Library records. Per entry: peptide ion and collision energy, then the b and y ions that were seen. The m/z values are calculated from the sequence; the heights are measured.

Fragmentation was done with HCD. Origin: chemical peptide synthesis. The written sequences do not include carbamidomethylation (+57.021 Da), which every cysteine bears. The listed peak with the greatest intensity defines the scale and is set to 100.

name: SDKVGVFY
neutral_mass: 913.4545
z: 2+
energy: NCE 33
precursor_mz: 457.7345
n	Peak m/z	norm. int.	Ion
1	182.08	100	y1
2	203.07	6	b2
3	244.13	4	b5 2+
4	329.15	33	y2
5	331.16	8	b3
6	367.20	3	b7 2+
7	428.22	1	y3
8	430.23	14	b4
9	487.25	20	b5
10	586.32	41	b6
11	712.40	9	y6
12	733.39	10	b7
13	827.43	3	y7
//

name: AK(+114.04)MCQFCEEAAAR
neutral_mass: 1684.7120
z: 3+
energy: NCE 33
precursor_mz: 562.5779
n	Peak m/z	norm. int.	Ion
1	175.12	23	y1
2	246.16	11	y2
3	303.13	3	b4 2+
4	314.18	17	b2
5	317.19	23	y3
6	367.16	5	b5 2+
7	388.23	57	y4
8	403.68	9	y7 2+
9	440.69	4	b6 2+
10	445.22	18	b3
11	477.21	2	y8 2+
12	517.27	68	y5
13	605.25	12	b4
14	621.26	2	y10 2+
15	646.32	100	y6
16	733.31	31	b5
17	806.35	95	y7
18	880.38	14	b6
19	953.41	24	y8
20	1040.41	2	b7
21	1081.47	4	y9
//

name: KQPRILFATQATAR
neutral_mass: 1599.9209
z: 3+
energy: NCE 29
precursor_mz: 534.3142
n	Peak m/z	norm. int.	Ion
1	175.12	7	y1
2	246.16	1	y2
3	257.16	4	b2
4	273.65	1	y5 2+
5	324.18	3	y6 2+
6	347.20	6	y3
7	368.75	3	b6 2+
8	418.24	11	y4
9	433.23	2	y8 2+
10	442.28	3	b7 2+
11	477.80	4	b8 2+
12	528.32	12	b9 2+
13	546.30	12	y5
14	592.35	2	b10 2+
15	647.35	12	y6
16	672.89	100	y12 2+
17	718.38	8	y7
18	736.48	1	b6
19	736.92	29	y13 2+
20	865.45	3	y8
21	883.55	2	b7
22	1055.64	1	b9
//

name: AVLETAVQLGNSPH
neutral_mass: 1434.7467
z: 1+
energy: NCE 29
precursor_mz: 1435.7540
n	Peak m/z	norm. int.	Ion
1	156.08	14	y1
2	253.13	51	y2
3	340.16	10	y3
4	413.24	8	b4
5	454.20	17	y4
6	511.23	97	y5
7	514.29	22	b5
8	585.32	62	b6
9	624.31	100	y6
10	684.39	63	b7
11	752.37	65	y7
12	812.45	44	b8
13	851.44	43	y8
14	922.47	23	y9
15	925.54	55	b9
16	982.56	22	b10
17	1023.52	28	y10
18	1096.60	11	b11
19	1152.56	14	y11
20	1183.63	79	b12
21	1265.65	24	y12
//

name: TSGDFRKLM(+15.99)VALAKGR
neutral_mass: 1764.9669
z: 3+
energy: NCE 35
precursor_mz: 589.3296
n	Peak m/z	norm. int.	Ion
1	175.12	98	y1
2	189.09	62	b2
3	232.14	14	y2
4	272.68	10	y5 2+
5	308.20	9	y6 2+
6	360.24	24	y3
7	361.14	13	b4
8	431.27	86	y4
9	453.25	14	b8 2+
10	487.79	4	y9 2+
11	526.76	11	b9 2+
12	544.36	100	y5
13	576.30	12	b10 2+
14	615.39	98	y6
15	629.89	9	y11 2+
16	703.43	66	y12 2+
17	714.46	47	y7
18	760.94	10	y13 2+
19	789.45	86	y14 2+
20	792.40	18	b7
21	832.97	56	y15 2+
22	861.50	9	y8
//

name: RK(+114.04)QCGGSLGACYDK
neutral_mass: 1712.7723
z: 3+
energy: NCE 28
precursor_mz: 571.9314
n	Peak m/z	norm. int.	Ion
1	147.11	4	y1
2	262.14	6	y2
3	264.16	4	b3 2+
4	344.17	5	b4 2+
5	372.68	6	b5 2+
6	399.25	2	b2
7	401.19	6	b6 2+
8	413.69	12	y7 2+
9	425.20	7	y3
10	444.71	17	b7 2+
11	457.21	2	y8 2+
12	501.25	11	b8 2+
13	527.30	11	b3
14	529.76	2	b9 2+
15	565.28	3	b10 2+
16	585.23	14	y4
17	594.24	2	y11 2+
18	645.30	1	b11 2+
19	656.27	12	y5
20	658.27	2	y12 2+
21	687.34	5	b4
22	713.29	100	y6
23	744.36	21	b5
24	784.34	2	b13 2+
25	801.38	13	b6
26	826.38	21	y7
27	888.41	13	b7
28	913.41	13	y8
29	970.43	11	y9
30	1001.49	2	b8
31	1027.45	11	y10
32	1187.48	2	y11
//

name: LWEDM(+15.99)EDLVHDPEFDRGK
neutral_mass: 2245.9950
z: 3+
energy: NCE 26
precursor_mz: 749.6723
n	Peak m/z	norm. int.	Ion
1	159.09	4	imm W
2	300.17	40	b2
3	360.24	4	y3
4	424.72	8	y7 2+
5	429.21	5	b3
6	544.24	2	b4
7	550.76	5	y9 2+
8	600.29	2	y10 2+
9	622.33	2	y5
10	656.84	6	y11 2+
11	700.30	9	b11 2+
12	714.35	5	y12 2+
13	778.87	4	y13 2+
14	848.43	28	y7
15	852.39	9	y14 2+
16	909.90	30	y15 2+
17	963.45	5	y8
18	974.42	100	y16 2+
19	1067.46	12	y17 2+
20	1147.50	1	b9
//

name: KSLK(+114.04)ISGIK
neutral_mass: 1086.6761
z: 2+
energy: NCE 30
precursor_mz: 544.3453
n	Peak m/z	norm. int.	Ion
1	147.11	59	y1
2	216.13	7	b2
3	260.20	7	y2
4	317.22	6	y3
5	329.22	4	b3
6	404.25	24	y4
7	414.75	5	b7 2+
8	436.78	4	y7 2+
9	480.30	7	y8 2+
10	517.33	20	y5
11	571.36	11	b4
12	684.44	11	b5
13	759.47	20	y6
14	771.47	6	b6
15	828.49	19	b7
16	872.56	34	y7
17	941.58	49	b8
18	959.59	100	y8
//

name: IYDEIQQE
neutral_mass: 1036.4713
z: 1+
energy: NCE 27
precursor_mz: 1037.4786
n	Peak m/z	norm. int.	Ion
1	148.06	15	y1
2	276.12	19	y2
3	277.15	13	b2
4	392.18	24	b3
5	404.18	32	y3
6	517.26	6	y4
7	521.22	100	b4
8	634.31	33	b5
9	762.37	25	b6
10	890.43	21	b7
//

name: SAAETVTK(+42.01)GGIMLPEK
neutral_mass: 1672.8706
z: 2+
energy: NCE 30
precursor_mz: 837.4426
n	Peak m/z	norm. int.	Ion
1	147.11	13	y1
2	159.08	12	b2
3	230.11	18	b3
4	276.16	6	y2
5	359.16	9	b4
6	373.21	100	y3
7	460.20	10	b5
8	486.29	21	y4
9	529.28	2	b11 2+
10	558.31	3	y10 2+
11	559.27	6	b6
12	617.33	11	y5
13	660.32	2	b7
14	787.44	9	y7
15	830.43	5	b8
16	844.46	50	y8
17	1014.57	17	y9
18	1057.55	2	b11
19	1115.61	55	y10
20	1214.68	19	y11
21	1315.73	18	y12
22	1444.77	2	y13
//

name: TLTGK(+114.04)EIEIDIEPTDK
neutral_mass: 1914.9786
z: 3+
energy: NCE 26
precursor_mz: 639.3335
n	Peak m/z	norm. int.	Ion
1	147.11	3	y1
2	215.14	49	b2
3	262.14	3	y2
4	308.18	1	b5 2+
5	316.19	6	b3
6	351.69	3	y6 2+
7	363.19	3	y3
8	409.20	2	y7 2+
9	429.24	2	b7 2+
10	460.24	57	y4
11	465.74	9	y8 2+
12	493.76	6	b8 2+
13	530.26	10	y9 2+
14	550.30	3	b9 2+
15	589.28	32	y5
16	607.82	7	b10 2+
17	615.35	6	b5
18	702.37	30	y6
19	744.39	11	b6
20	772.40	25	y12 2+
21	800.91	14	y13 2+
22	817.39	77	y7
23	851.43	100	y14 2+
24	857.47	11	b7
25	907.97	3	y15 2+
26	930.48	38	y8
27	986.52	24	b8
28	1059.52	23	y9
29	1099.60	2	b9
30	1172.60	8	y10
31	1214.63	6	b10
32	1301.65	8	y11
//